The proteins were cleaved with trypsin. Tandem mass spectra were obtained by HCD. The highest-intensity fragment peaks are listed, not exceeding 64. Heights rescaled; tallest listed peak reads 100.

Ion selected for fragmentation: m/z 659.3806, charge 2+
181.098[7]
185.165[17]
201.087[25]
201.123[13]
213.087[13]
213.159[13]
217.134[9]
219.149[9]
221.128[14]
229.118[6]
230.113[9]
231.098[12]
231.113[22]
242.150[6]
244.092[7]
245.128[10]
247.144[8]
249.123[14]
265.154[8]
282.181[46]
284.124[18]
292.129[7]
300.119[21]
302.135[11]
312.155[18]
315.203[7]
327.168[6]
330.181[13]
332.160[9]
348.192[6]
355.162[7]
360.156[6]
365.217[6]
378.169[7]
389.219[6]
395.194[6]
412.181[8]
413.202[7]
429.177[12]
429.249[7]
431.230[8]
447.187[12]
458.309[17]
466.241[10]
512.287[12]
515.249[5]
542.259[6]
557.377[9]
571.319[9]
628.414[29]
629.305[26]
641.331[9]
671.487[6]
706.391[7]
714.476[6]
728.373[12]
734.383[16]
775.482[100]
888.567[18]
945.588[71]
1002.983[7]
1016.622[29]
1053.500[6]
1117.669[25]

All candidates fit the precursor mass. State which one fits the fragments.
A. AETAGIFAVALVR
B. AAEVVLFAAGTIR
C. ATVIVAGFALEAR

A = AETAGIFAVALVR. Matching the b and y ions to the spectrum gives 10 for A, 0 for B and 1 for C.

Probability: 99%
Marked peaks: y7 (775.482), y9 (945.588), y10 (1016.622), y6 (628.414), y11 (1117.669), b2 (201.087), y8 (888.567), b3-H2O (284.124), y4 (458.309), int(LV-CO) (185.165), int(LV) (213.159), int(ET-H2O) (213.087), int(ET) (231.098), b3 (302.135), int(TAG) (230.113), y5 (557.377), b5-H2O (412.181), b4-H2O (355.162), int(AGI) (242.150), int(AGIF) (389.219)